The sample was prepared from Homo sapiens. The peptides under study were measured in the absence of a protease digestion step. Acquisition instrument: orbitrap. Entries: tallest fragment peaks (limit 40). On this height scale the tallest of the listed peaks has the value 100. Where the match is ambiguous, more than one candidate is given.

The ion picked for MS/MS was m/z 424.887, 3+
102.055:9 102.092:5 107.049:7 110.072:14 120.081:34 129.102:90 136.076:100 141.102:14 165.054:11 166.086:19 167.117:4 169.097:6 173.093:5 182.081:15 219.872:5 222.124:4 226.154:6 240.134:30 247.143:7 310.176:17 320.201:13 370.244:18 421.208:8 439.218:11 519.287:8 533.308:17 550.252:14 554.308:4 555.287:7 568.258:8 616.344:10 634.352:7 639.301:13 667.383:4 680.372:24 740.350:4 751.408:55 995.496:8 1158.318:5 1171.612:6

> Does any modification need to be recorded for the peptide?
No modifications to list.

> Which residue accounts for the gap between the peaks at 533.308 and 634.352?
The match is threonine (T): gap 101.044, residue mass 101.048.

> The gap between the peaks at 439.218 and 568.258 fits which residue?
The peaks are 129.040 apart, matching glutamate (E) with residue mass 129.043.

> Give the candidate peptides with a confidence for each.
- KQIYTAEEKY | 0.99

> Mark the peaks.
182.081 is y1, 310.176 is y2, 439.218 is y3, 568.258 is y4, 639.301 is y5, 740.350 is y6, 370.244 is b3, 533.308 is b4, 634.352 is b5, 421.208 is y3-H2O, 550.252 is y4-H2O, 240.134 is b2-NH3, 120.081 is b2-H2O++, 616.344 is b5-H2O, 173.093 is internal-TA, 102.055 is imm E, 136.076 is imm Y

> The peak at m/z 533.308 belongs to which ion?
At m/z 533.308 the ion is b4, which denotes the first 4 residues (KQIY), charge 1+.